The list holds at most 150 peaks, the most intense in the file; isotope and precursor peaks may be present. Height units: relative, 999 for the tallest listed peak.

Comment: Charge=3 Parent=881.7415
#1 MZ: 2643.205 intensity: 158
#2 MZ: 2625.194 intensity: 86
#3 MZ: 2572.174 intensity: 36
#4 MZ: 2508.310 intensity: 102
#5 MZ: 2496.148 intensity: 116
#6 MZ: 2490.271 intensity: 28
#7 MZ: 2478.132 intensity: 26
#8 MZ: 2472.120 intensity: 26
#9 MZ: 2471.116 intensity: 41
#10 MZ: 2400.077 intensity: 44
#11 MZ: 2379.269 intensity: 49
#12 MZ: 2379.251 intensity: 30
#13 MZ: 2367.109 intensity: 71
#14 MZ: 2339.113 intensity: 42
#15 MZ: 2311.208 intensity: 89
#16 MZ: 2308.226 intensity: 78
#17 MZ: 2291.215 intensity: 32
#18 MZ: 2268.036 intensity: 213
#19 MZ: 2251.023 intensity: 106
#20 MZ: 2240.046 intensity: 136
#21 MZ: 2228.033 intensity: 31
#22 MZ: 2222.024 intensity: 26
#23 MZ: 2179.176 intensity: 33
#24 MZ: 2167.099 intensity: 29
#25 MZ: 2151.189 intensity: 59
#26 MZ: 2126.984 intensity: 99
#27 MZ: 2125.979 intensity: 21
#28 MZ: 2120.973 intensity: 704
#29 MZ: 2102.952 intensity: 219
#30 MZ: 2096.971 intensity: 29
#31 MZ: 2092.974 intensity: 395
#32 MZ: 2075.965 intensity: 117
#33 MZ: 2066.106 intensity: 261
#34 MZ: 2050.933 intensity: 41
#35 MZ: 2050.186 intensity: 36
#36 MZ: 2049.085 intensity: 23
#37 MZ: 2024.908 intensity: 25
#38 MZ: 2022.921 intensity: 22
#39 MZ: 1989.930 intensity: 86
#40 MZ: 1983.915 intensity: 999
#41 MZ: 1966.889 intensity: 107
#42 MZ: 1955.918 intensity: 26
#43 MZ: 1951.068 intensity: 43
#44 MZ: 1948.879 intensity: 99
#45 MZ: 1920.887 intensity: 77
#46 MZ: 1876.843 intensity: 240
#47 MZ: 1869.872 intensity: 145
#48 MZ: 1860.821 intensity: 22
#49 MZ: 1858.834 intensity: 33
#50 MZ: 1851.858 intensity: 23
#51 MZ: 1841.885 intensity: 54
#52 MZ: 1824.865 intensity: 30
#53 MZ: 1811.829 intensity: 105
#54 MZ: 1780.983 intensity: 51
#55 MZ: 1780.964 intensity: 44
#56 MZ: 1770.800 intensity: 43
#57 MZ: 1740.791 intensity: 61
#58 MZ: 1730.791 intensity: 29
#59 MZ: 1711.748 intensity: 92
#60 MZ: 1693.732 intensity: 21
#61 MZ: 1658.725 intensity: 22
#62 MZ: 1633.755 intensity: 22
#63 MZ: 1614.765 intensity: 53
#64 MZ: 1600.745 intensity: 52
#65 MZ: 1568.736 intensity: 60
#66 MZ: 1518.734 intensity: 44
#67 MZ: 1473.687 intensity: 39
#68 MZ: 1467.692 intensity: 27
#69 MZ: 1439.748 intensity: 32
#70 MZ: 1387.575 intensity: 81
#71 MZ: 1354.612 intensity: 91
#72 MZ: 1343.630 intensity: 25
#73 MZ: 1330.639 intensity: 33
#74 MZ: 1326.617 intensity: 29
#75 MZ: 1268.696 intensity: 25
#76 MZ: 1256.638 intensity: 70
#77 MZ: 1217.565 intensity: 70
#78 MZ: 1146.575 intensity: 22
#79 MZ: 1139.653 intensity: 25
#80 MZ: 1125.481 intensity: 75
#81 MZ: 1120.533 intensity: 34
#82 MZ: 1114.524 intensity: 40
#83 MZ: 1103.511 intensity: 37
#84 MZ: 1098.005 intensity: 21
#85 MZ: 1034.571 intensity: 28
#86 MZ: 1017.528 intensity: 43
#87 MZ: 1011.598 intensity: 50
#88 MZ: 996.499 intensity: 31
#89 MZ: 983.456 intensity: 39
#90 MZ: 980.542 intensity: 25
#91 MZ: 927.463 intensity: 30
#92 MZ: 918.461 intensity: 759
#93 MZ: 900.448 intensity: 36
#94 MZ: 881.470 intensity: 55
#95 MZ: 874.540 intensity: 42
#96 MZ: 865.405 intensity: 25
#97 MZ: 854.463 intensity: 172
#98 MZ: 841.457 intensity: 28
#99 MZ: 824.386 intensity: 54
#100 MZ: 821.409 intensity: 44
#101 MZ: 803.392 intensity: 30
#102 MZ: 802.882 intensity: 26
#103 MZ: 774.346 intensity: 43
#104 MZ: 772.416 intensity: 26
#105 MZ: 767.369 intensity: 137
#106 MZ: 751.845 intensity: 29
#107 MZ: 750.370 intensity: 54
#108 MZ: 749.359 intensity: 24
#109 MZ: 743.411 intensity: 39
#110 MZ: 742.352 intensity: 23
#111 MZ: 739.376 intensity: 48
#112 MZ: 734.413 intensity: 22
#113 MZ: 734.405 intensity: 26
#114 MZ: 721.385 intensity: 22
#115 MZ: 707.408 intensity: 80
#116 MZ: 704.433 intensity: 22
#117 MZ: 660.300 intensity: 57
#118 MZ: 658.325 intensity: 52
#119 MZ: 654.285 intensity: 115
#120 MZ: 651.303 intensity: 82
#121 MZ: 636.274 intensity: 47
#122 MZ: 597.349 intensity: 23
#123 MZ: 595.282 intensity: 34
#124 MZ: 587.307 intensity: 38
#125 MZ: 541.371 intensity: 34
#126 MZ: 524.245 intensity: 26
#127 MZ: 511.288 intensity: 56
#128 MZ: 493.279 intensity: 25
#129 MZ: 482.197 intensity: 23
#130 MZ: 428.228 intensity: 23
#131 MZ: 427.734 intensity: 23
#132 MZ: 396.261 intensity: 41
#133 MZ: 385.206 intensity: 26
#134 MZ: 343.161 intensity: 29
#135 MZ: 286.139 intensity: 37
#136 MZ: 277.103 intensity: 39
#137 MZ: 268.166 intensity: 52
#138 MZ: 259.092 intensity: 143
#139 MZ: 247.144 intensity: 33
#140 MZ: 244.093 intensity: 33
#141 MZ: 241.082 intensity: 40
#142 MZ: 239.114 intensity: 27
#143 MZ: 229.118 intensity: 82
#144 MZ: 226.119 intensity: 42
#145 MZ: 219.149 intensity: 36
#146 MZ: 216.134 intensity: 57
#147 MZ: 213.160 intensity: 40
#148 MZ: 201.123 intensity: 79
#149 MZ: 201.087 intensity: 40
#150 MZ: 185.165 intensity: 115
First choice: ATAGDTHLGGEDFDNRLVNHFVEE (confidence 0.99)
Modifications: none
Formula: C113H167N33O41
Monoisotopic mass: 2642.1997 Da
Mass error: +1.1 ppm
Bonds covered: 18 of 23
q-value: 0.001
Organism: Homo sapiens
Observed mass: 2642.203 Da
Specificity: one end was not made by the enzyme
Peak assignments: 185.165 internal LV-CO; 201.123 internal VE-CO; 213.160 internal LV; 216.134 a3; 219.149 internal FV-CO; 226.119 b3-H2O; 229.118 internal VE; 239.114 internal TH; 244.093 internal AGD; 247.144 internal FV; 259.092 y2-H2O; 277.103 y2; 636.274 b7-H2O; 654.285 b7; 660.300 y5; 739.376 a8; 749.359 b8-H2O; 767.369 b8; 774.346 y6; 824.386 b9; 983.456 b19-H2O^2; 1114.524 y19^2; 1125.481 b12; 1256.638 y10; 1387.575 b14; 1518.734 y12; 1633.755 y13; 1770.800 b17; 1841.885 a18; 1851.858 b18-H2O; 1858.834 y16-H2O; 1869.872 b18; 1876.843 y16; 1955.918 a19; 1966.889 b19-NH3; 1983.915 b19; 1989.930 y17; 2092.974 a20; 2102.952 b20-H2O; 2120.973 b20; 2126.984 y18; 2228.033 y19; 2240.046 a21; 2251.023 b21-NH3; 2268.036 b21; 2339.113 a22; 2367.109 b22; 2400.077 y21; 2471.116 y22; 2472.120 y22 13C; 2478.132 b23-H2O; 2496.148 b23; 2572.174 y23; 2643.205 prec

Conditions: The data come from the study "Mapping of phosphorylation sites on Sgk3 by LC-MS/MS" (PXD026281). This one is from Homo sapiens. Sample conditions: strain: HEK 293T cells (expression host); material: purified recombinant Sgk3 protein; extract: GluC digest. The peptides come from proteins digested with Glu-C. These spectra were measured on Q Exactive. Processing: isotope clusters collapsed and converted to charge 1; other peaks left as measured.